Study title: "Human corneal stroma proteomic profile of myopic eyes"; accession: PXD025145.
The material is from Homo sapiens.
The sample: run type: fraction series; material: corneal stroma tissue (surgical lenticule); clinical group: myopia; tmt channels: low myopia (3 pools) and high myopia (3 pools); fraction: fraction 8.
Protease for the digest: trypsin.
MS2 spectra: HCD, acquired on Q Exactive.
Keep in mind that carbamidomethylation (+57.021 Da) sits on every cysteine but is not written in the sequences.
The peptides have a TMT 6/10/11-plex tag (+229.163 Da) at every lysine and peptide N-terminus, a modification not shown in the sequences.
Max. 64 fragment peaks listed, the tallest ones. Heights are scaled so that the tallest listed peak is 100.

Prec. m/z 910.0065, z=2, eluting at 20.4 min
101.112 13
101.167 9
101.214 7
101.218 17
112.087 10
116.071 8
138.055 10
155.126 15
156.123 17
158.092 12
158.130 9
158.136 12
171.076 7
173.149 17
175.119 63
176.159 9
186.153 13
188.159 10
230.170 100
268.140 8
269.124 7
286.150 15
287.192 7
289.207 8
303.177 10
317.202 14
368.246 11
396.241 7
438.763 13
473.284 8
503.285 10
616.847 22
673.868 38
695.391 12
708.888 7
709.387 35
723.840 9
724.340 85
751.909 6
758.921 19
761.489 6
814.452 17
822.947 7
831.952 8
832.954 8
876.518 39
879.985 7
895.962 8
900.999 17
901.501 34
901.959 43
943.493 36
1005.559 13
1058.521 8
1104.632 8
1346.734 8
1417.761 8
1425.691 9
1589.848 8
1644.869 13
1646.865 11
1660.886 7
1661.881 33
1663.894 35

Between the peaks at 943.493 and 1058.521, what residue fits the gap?
Observed 115.028, residue mass 115.027, matched to aspartate (D).

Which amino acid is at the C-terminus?
R, that is, arginine.

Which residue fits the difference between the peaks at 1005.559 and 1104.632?
Peak-to-peak difference 99.073; matches valine (V), residue mass 99.068.

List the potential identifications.
* SSKDEVQNAVQR (prob. 99%)

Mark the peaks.
y1 = 175.119, y2 = 303.177, y4 = 473.284, y7 = 814.452, y8 = 943.493, y9 = 1058.521, y11 2+ = 751.909, b1 = 317.202, b3 = 761.489, b4 = 876.518, b5 = 1005.559, b6 = 1104.632, b7 2+ = 616.847, b8 = 1346.734, b8 2+ = 673.868, b9 = 1417.761, b9 2+ = 709.387, b10 2+ = 758.921, b11 2+ = 822.947, y1-NH3 = 158.092, y2-NH3 = 286.150, a1 = 289.207, p-H2O 2+ = 900.999, p-NH3 2+ = 901.501, imm(R-NH3) = 112.087, intact tag = 230.170

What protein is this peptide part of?
Collagen alpha-3(VI) chain (COL6A3, P12111), residues 1290 to 1301.